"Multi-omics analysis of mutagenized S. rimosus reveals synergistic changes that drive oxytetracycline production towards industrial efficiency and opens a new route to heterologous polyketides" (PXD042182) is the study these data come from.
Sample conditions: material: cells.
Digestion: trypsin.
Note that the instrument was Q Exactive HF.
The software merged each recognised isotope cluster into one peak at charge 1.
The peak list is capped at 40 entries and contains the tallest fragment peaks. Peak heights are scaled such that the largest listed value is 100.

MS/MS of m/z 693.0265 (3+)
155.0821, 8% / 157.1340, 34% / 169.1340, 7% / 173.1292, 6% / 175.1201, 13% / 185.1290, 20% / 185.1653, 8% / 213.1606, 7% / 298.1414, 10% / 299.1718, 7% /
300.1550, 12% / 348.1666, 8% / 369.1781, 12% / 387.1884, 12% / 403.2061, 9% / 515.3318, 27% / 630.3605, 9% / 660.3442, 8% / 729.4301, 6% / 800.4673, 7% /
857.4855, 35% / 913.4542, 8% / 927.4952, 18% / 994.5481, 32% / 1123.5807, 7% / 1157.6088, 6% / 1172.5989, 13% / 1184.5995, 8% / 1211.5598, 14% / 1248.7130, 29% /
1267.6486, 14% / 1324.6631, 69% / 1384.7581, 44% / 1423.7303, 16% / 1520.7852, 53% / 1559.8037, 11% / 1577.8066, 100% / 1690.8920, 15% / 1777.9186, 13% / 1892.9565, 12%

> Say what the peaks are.
175.1201 -> y1 +R; 515.3318 -> y5; 630.3605 -> y6 +D; 729.4301 -> y7 +V; 800.4673 -> y8 +A; 857.4855 -> y9 +G; 994.5481 -> y10 +H; 1123.5807 -> y11 +E; 1267.6486 -> y13 +GS; 1324.6631 -> y14 +G; 1423.7303 -> y15 +V; 1520.7852 -> y16 +P; 1577.8066 -> y17 +G; 1690.8920 -> y18 +L; 1777.9186 -> y19 +S; 1892.9565 -> y20 +D; 185.1290 -> b2 +AL; 300.1550 -> b3 +D; 387.1884 -> b4 +S; 1559.8037 -> y17-H2O; 369.1781 -> b4-H2O; 157.1340 -> a2; 155.0821 -> GP internal; 185.1653 -> VL-CO internal; 213.1606 -> VL internal

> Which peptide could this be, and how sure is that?
ALDSLGPVGGSEHGAVDGAVLR, 99%

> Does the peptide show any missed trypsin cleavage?
None present.

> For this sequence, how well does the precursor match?
With a calculated m/z of 693.0273, the error comes to -1.1 ppm.